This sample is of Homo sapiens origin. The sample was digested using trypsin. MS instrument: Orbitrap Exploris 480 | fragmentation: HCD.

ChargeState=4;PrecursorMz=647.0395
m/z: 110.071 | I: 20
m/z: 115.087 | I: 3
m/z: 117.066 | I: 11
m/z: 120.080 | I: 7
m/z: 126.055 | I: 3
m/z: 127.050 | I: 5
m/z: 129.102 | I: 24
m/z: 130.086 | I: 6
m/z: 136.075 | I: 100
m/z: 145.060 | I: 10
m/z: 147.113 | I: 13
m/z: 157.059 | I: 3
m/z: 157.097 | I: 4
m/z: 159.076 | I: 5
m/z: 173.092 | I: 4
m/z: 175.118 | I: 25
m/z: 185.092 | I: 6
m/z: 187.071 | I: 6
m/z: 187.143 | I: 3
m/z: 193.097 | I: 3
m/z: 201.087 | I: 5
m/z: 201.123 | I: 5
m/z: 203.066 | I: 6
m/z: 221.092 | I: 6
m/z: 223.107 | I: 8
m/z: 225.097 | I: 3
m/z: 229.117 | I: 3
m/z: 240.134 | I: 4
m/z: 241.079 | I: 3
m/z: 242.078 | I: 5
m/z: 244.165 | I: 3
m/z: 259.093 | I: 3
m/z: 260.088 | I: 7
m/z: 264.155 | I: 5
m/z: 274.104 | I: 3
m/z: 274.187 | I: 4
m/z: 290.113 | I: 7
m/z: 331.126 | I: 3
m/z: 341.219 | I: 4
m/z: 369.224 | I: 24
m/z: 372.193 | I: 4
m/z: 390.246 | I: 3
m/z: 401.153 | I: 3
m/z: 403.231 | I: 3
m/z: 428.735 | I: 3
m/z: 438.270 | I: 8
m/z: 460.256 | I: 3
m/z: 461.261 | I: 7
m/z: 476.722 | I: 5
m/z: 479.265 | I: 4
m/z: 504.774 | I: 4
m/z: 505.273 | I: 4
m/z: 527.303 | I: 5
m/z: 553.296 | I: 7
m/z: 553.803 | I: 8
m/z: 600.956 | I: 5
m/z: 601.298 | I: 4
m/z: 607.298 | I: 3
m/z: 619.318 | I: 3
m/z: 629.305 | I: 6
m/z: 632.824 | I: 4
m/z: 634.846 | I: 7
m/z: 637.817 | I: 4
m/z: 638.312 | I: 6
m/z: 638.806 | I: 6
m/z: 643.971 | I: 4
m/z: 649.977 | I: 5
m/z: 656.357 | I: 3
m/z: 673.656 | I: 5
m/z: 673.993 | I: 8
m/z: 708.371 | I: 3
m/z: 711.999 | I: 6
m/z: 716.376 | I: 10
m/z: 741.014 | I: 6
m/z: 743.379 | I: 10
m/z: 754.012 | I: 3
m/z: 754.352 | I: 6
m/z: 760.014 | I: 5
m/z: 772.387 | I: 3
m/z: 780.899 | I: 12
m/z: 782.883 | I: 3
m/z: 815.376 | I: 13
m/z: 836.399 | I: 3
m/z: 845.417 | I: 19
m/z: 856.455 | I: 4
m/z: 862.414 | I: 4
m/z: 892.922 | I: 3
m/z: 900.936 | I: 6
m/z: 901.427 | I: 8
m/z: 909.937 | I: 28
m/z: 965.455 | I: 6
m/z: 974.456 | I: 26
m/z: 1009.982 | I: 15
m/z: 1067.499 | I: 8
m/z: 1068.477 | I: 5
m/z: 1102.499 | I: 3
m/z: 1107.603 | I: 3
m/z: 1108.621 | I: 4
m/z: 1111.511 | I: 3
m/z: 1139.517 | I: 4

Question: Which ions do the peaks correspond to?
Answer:
ion	m/z
imm(H)	110.071
a2	117.066
b2-H2O	127.050
imm(Y)	136.075
b2	145.060
internal-DA-CO	159.076
internal-AE-CO	173.092
y1	175.118
internal-DA	187.071
internal-YG-CO	193.097
internal-AE	201.087
internal-LS	201.123
internal-SD	203.066
internal-YG	221.092
internal-HS	225.097
internal-GSD-H2O	242.078
internal-EE	259.093
internal-GSD	260.088
y4(2+)	264.155
internal-SDA	274.104
b3-H2O	290.113
internal-GSDA	331.126
y6(2+)	372.193
y3	390.246
y7(2+)	428.735
y4	527.303
y10(2+)	634.846
y15(3+)	649.977
y5	656.357
y16(3+)	673.656
y16(3+) isotope	673.993
y17(3+)	711.999
y11(2+)	716.376
y18(3+)	741.014
y6	743.379
y19(3+)	760.014
y12-NH3(2+)	772.387
y12(2+)	780.899
y13(2+)	845.417
y7	856.455
y14-H2O(2+)	900.936
y14-NH3(2+)	901.427
y14(2+)	909.937
y15-H2O(2+)	965.455
y15(2+)	974.456
y16(2+)	1009.982
y17(2+)	1067.499
y18-NH3(2+)	1102.499
y19(2+)	1139.517

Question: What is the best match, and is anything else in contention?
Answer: {"GSYGSDAEEEEYRQQLSEHSKR": "99%"}

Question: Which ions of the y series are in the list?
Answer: y1, y3, y4, y5, y6, y7, y10, y11, y12, y13, y14, y15, y16, y17, y18 and y19.

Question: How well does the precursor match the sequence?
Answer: The calculated value is m/z 647.0429, and the resulting error is -5.3 ppm.

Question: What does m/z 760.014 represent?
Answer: That's y19(3+) at m/z 760.014, in other words the last 19 residues (GSDAEEEEYRQQLSEHSKR), charge 3+.